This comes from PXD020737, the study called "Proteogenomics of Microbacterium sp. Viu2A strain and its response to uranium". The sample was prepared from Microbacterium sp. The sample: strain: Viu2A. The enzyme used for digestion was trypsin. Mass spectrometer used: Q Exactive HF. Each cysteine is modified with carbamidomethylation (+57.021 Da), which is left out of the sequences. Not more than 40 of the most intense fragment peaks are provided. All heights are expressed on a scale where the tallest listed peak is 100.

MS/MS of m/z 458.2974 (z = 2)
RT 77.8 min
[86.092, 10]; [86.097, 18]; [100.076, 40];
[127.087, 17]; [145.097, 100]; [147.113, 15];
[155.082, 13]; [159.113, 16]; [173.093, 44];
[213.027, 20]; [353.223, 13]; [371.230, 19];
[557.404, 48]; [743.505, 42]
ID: ATSVLALIK [90%]
Modifications: none
Chemical formula: C42H78N10O12
Monoisotopic mass: 914.5801 Da
Mass error: +0.2 ppm
Intensity explained: 72%
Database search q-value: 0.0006
Precursor neutral mass: 914.580 Da
Fragment annotation: 145.10 (a2) | 557.40 (y5) | 173.09 (b2) | 743.51 (y7) | 371.23 (int. SVLA) | 86.10 (immonium L/I) | 147.11 (y1) | 155.08 (b2-H2O)